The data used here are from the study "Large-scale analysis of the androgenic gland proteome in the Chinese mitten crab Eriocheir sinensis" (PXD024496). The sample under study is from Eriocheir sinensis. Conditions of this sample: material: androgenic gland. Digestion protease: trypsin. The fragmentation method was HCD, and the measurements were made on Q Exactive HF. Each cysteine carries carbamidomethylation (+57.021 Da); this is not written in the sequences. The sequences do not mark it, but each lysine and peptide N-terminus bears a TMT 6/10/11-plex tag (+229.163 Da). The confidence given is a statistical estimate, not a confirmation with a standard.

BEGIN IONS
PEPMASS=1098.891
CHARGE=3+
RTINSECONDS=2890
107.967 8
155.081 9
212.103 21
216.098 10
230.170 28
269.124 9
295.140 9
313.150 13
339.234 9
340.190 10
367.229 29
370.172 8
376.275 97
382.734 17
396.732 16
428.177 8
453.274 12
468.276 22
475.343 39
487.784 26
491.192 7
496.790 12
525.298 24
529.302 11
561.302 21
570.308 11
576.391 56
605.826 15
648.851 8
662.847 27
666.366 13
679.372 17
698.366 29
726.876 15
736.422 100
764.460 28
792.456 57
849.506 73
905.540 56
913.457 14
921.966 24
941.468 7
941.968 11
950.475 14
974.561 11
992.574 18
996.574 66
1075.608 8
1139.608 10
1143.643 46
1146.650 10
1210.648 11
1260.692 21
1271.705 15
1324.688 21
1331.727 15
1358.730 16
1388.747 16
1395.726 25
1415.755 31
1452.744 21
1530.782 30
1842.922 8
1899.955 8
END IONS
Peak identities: int. GP = 155.08, int. PN = 212.10, int. NT = 216.10, tag ion = 230.17, int. GPN = 269.12, int. PNT-H2O = 295.14, int. PNT = 313.15, a1 = 339.23, b5++ = 340.19, b1 = 367.23, int. GPNT = 370.17, y1 = 376.28, b6++ = 396.73, int. PNTN[+0.9840] = 428.18, b7++ = 453.27, b2 = 468.28, y2 = 475.34, b8-H2O++ = 487.78, b8++ = 496.79, b3 = 525.30, b9-H2O++ = 561.30, b9++ = 570.31, y3 = 576.39, b10++ = 605.83, b11++ = 662.85, b5 = 679.37, b12++ = 698.37, b13++ = 726.88, y4 = 736.42, a6 = 764.46, b6 = 792.46, y5 = 849.51, b7 = 905.54, y14-NH3++ = 913.46, y14++ = 921.97, y15-H2O++ = 941.47, y15-NH3++ = 941.97, y15++ = 950.48, b8-H2O = 974.56, b8 = 992.57, y6 = 996.57, b9-CH4SO = 1075.61, b9 = 1139.61, y7 = 1143.64, b10-CH4SO = 1146.65, b10 = 1210.65, b11-CH4SO = 1260.69, y8 = 1271.71, b11 = 1324.69, b12-CH4SO = 1331.73, y9 = 1358.73, b13-CH4SO = 1388.75, b12 = 1395.73, y10 = 1415.76, b13 = 1452.74, y11 = 1530.78, y14 = 1842.92, y15 = 1899.96
ID: HTGPGILSM[+15.9949]ANAGPNTN[+0.9840]GSQFFLCTVK (confidence 0.98)
Chemical formula: C138[13C]8H230N36[15N]2O44S2
Calculated monoisotopic mass: 3293.6579 Da
Share of listed intensity explained: 96%
Order taken from the database: P4-G5, P14-T16